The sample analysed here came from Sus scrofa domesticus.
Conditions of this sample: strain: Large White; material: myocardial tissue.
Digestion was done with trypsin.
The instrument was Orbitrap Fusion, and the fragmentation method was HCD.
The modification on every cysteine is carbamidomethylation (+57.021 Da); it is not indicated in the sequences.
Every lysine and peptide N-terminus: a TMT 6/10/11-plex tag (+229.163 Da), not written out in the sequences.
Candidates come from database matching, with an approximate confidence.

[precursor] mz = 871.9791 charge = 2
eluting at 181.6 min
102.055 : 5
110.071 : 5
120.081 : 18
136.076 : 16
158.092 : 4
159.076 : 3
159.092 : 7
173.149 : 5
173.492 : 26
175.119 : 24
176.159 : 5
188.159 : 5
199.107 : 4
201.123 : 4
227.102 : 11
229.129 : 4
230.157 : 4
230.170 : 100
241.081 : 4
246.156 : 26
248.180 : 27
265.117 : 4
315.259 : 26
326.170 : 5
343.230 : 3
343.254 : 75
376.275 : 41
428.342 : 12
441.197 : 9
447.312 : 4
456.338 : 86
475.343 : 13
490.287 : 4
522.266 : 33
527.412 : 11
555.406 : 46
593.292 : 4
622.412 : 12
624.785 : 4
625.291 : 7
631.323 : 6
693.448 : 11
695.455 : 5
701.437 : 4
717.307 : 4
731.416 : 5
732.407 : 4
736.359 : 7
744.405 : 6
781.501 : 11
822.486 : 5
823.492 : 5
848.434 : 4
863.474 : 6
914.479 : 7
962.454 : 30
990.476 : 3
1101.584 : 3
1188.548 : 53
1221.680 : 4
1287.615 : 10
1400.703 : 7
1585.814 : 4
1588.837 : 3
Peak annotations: y1+ at 175.119, y2+ at 246.156, y4+ at 522.266, y6+ at 736.359, y8+ at 962.454, y10+ at 1188.548, y11+ at 1287.615, y12+ at 1400.703, b1+ at 343.254, b2+ at 456.338, b3+ at 555.406, b5+ at 781.501, b9+ at 1221.680, y1-NH3+ at 158.092, y2-NH3+ at 229.129, a1+ at 315.259, a2+ at 428.342, a3+ at 527.412, internal PE-CO at 199.107, internal PE at 227.102, internal VPE at 326.170, internal PEVD at 441.197, internal PEVDFE at 717.307, immonium E at 102.055, immonium F at 120.081, tag ion at 230.170
Match: LLVPEPEVDFEAR (confidence 0.99)
PTMs: only the fixed ones | Theoretical neutral mass: 1741.9453 Da | Precursor mass error: -1.0 ppm | Matched intensity: 68% | From protein: EMILIN-2 (EMILIN2, A0A0B8RTQ8) | Species: Sus scrofa | Observed mass: 1741.944 Da | Order not fixed by the main ion series: P4-E5, P6-E7, V8-D9, F10-E11